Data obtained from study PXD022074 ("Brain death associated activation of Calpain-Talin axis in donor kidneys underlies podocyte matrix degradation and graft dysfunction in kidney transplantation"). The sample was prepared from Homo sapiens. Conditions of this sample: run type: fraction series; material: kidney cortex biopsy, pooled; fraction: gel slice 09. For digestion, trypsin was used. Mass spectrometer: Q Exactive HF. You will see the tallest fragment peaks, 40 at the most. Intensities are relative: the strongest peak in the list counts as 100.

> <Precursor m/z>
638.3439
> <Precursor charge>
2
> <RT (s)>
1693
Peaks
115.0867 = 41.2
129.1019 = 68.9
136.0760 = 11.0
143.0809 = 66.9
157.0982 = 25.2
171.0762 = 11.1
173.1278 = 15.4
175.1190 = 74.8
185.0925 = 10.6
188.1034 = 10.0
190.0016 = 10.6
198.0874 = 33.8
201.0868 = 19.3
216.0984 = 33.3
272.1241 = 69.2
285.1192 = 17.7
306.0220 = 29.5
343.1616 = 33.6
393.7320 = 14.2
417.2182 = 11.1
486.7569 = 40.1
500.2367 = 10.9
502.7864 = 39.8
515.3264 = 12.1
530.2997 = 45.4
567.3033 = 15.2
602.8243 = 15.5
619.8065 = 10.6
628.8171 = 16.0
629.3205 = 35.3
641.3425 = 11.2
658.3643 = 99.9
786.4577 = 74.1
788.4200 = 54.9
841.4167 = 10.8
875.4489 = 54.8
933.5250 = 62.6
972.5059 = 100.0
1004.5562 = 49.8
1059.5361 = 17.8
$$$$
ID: AAEAFKQLNQR
P(correct): 0.99
Chemical formula: C55H90N18O17 | Bonds covered: 9 of 10 | Source protein: Epidermal growth factor receptor kinase substrate 8-like protein 2 (EPS8L2, Q9H6S3) | Taxon: Homo sapiens
Fragment assignments: 115.0867 -> a2, 143.0809 -> b2, 175.1190 -> y1, 201.0868 -> internal AE, 272.1241 -> b3, 343.1616 -> b4, 393.7320 -> y6^2+, 417.2182 -> y3, 502.7864 -> y8^2+, 530.2997 -> y4, 567.3033 -> y9^2+, 602.8243 -> y10^2+, 641.3425 -> y5-NH3, 658.3643 -> y5, 786.4577 -> y6, 933.5250 -> y7, 1004.5562 -> y8